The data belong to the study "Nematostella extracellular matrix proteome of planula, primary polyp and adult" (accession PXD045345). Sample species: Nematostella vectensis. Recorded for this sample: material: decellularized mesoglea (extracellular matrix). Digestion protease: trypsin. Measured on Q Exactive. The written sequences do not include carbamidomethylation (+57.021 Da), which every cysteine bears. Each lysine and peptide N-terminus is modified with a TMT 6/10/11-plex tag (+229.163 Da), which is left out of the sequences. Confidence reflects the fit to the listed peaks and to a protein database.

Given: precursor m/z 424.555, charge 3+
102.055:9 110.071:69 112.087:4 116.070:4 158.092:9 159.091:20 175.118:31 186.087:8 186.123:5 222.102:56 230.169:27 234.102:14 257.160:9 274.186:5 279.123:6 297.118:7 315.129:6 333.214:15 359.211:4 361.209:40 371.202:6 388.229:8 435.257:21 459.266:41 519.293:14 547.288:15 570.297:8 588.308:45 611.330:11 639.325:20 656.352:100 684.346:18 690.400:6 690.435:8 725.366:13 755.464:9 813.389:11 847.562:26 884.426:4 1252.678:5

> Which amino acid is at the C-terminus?
Arginine, symbol R.

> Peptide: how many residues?
8 residues.

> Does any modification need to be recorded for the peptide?
Negative.

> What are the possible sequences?
MWHEANVR
Posterior probability: 99%
Lower-ranked matches: n/a

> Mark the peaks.
656.352 (a3), 110.071 (Imm-H), 588.308 (y5), 459.266 (y4), 361.209 (b1), 175.118 (y1), 230.169 (intact tag), 159.091 (Imm-W), 684.346 (b3), 547.288 (b2), 333.214 (a1), 519.293 (a2), 725.366 (y6), 813.389 (b4), 102.055 (Imm-E), 158.092 (y1-NH3), 257.160 (y2-NH3), 388.229 (y3), 186.087 (internal AN), 570.297 (y5-H2O), 297.118 (internal EAN-H2O), 371.202 (y3-NH3), 315.129 (internal EAN), 274.186 (y2), 112.087 (Imm-R-NH3), 884.426 (b5)

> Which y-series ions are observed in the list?
y1, y2, y3, y4, y5 and y6.

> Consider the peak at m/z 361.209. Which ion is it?
The peak at m/z 361.209 is b1: the first residue (M), charge 1+.

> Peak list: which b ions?
b1, b2, b3, b4 and b5.